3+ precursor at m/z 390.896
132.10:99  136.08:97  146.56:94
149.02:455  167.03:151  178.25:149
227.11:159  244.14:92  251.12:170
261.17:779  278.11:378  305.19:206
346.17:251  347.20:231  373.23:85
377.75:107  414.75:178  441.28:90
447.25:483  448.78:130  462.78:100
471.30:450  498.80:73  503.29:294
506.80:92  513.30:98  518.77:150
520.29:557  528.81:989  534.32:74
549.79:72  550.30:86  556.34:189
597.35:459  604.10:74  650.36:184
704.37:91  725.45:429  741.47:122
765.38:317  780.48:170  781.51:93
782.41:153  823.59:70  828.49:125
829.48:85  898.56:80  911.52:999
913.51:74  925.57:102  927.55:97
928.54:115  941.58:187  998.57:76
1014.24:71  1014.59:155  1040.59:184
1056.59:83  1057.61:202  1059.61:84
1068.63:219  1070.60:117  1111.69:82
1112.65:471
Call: SRWKRPIDL
Probability: 99%
PTMs: none | Theoretical neutral mass: 1169.6669 Da | Intensity explained: 50% | Backbone bonds with an ion: 7 of 8 | Protein: Glutamate receptor ionotropic, NMDA 2D (GRIN2D, O15399) | Location: 797-805
Fragment assignments: y1 at 132.10; y6 at 741.47; y7 at 927.55; z5 at 597.35; z6 at 725.45; z7 at 911.52; z8²⁺ at 534.32; b2 at 244.14; b7²⁺ at 462.78; b8²⁺ at 520.29; c2 at 261.17; c3 at 447.25; c6 at 828.49; c6²⁺ at 414.75; c7 at 941.58; c7²⁺ at 471.30; c8 at 1056.59; c8²⁺ at 528.81; z8+H at 1068.63; b2-NH3 at 227.11

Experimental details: The sample analysed here came from Homo sapiens. Sample details: clinical group: acute myeloid leukemia; extract: HLA-bound peptides (immunoprecipitation). Prep note: protease digestion skipped. The method of fragmentation was EThcD.